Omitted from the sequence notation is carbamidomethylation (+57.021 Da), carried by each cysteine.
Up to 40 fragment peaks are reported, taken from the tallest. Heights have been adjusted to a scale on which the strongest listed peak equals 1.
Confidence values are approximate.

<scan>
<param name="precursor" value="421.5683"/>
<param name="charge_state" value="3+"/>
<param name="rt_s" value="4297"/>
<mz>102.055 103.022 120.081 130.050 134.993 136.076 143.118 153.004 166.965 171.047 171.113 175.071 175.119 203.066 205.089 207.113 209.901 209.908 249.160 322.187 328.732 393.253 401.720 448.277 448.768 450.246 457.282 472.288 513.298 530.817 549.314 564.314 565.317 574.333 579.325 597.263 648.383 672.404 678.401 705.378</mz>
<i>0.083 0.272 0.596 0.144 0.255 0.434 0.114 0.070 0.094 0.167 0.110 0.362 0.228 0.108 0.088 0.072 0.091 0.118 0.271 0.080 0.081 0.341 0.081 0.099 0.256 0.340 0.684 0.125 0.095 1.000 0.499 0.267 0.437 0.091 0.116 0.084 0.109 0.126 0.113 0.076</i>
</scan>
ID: DSFQEVILRR (70%); alternatively DSFQQ[Deamidated]VILRR (20%)
The evidence is split between these peptides.
Observed mass: 1261.683 Da
Fragment ions, assuming the first: {"175.119": "y1", "328.732": "y5++", "393.253": "y6++", "457.282": "y7++", "530.817": "y8++", "574.333": "y9++", "203.066": "b2", "448.277": "y7-H2O++", "448.768": "y7-NH3++", "175.071": "a2", "102.055": "Imm-E", "120.081": "Imm-F"}

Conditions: The sample material stems from Homo sapiens. Deep site-specific mapping of SUMO2/3 acceptor lysines in human U2OS cells using a lysine-deficient (K0) SUMO enrichment strategy, with analysis of co-modification by phosphorylation and other PTMs. Replicate preparations in several series were analysed both unfractionated and as peptide fractions. Conditions of this sample: strain: U2OS; material: cells; method: Q Exactive HF. Proteins were proteolysed with trypsin. Frag. method: HCD.